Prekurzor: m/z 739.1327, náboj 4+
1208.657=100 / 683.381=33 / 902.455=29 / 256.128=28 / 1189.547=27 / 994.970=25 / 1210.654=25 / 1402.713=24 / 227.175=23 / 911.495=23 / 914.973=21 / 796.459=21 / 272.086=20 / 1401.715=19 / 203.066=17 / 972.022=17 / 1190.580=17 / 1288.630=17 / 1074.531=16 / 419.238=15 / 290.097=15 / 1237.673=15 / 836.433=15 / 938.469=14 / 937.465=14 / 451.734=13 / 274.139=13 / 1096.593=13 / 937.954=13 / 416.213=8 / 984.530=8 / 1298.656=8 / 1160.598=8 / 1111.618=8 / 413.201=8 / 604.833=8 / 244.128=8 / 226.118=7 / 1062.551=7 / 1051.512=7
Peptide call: SSDSASNITAQDVLDKIPSLDLSNVHVK - 90%
PTMs: none
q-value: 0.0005
Protein match: Replication factor C subunit 1 (RFC1, P38630)
Residues: 97-124
Observed mass: 2952.502 Da
Order taken from the database: S1-D3, S4-I8, T9-I17, P18-L20, S23-K28
Labelled peaks:
272.086 → b3-H2O+
290.097 → b3+
413.201 → PSLD internal
416.213 → SNIT internal
604.833 → y11++
683.381 → y6+
796.459 → y7+
911.495 → y8+
1096.593 → y20++
1208.657 → y11+

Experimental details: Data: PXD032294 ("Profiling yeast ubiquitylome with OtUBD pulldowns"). This one is from Saccharomyces cerevisiae. Sample conditions: material: whole cell lysate, affinity pulldown eluate; medium: YPD; time: mid-exponential phase. Digestion protease: trypsin. The spectra were recorded on Q Exactive.